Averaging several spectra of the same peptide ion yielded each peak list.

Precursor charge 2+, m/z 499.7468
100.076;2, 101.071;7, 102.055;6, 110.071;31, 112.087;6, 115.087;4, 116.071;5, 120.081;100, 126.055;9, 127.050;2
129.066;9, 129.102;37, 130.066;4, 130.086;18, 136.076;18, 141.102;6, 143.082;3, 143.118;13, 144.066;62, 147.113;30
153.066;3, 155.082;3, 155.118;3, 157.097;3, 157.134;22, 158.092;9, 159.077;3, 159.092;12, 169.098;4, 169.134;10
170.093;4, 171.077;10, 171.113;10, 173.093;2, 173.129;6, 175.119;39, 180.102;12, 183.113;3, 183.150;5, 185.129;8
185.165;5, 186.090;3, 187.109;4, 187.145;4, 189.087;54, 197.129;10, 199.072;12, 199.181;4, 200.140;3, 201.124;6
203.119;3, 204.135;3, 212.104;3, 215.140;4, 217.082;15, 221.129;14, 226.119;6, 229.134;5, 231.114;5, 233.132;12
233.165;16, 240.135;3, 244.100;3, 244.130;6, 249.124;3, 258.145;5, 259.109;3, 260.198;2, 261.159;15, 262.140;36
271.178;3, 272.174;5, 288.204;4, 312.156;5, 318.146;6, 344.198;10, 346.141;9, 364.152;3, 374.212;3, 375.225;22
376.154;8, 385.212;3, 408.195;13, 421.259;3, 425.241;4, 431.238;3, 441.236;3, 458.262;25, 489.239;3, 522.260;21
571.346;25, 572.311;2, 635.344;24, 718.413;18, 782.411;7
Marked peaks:
imm F 120.081
y1-H2O+ 129.102
y1-NH3+ 130.086
y1+ 147.113
a2+ 189.087
b2-H2O+ 199.072
b2+ 217.082
y2-H2O+ 244.130
y2+ 262.140
b3-H2O+ 346.141
b3+ 364.152
internal LM[Oxidation]I 374.212
y3+ 375.225
internal M[Oxidation]ID 376.154
internal FLM[Oxidation] 408.195
y4-CH4SO+ 458.262
internal LM[Oxidation]ID 489.239
y4+ 522.260
y5-CH4SO+ 571.346
y5+ 635.344
y6-CH4SO+ 718.413
y6+ 782.411
Top hit: DTFLM[Oxidation]IDK
Posterior probability: 99%
Mods: oxidation on M5
Elemental formula: C44H71N9O15S
Intensity explained: 47%
Protein: Quinone-dependent D-lactate dehydrogenase (dld, P06149)
Position in protein: 324-331
Species: Escherichia coli
Residues the ladder does not order: D1-T2

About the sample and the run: Sample from Escherichia coli. Fragmented using HCD.